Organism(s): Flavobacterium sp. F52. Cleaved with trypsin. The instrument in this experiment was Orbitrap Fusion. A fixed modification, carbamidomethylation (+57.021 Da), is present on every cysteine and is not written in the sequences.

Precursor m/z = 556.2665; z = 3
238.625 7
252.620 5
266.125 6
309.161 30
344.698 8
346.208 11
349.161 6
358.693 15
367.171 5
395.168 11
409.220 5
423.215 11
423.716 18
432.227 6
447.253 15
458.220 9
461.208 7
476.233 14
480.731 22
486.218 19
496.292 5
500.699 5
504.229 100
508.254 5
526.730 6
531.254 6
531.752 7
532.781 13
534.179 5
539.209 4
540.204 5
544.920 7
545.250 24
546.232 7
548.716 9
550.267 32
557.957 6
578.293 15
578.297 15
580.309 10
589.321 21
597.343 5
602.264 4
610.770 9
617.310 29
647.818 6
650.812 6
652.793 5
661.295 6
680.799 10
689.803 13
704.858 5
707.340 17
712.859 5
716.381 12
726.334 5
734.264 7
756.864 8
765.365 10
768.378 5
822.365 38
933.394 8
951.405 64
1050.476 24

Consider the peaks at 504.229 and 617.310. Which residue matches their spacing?
The difference is 113.081, which corresponds to leucine or isoleucine (L/I), residue mass 113.084.

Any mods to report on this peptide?
No reportable modification.

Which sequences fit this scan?
HQTHIVEDEMTGAAK (confident)

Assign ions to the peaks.
- 504.229: b4+
- 951.405: y9+
- 822.365: y8+
- 550.267: prec-H2O+++
- 309.161: b5++
- 617.310: b5+
- 545.250: b9++
- 1050.476: y10+
- 480.731: b8++
- 589.321: a5+
- 486.218: b4-H2O+
- 707.340: y7+
- 578.297: y6+
- 358.693: b6++
- 447.253: y5+
- 476.233: a4+
- 689.803: b12++
- 716.381: b6+
- 423.215: b7++
- 346.208: y4+
- 680.799: b12-H2O++
- 765.365: y14++
- 610.770: b10++
- 933.394: y9-H2O+
- 650.812: y12++
- 266.125: b2+
- 661.295: b11++
- 349.161: b3-H2O+
- 252.620: b4++
- 367.171: b3+
- 602.264: b10-NH3++

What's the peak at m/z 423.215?
At m/z 423.215: b7++, corresponding to the first 7 residues (HQTHIVE), charge 2+.

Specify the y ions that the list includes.
y4, y5, y6, y7, y8, y9, y10, y12 and y14.

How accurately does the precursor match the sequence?
From the calculated m/z, 556.2666, an error of -0.2 ppm follows.

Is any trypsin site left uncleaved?
None were missed.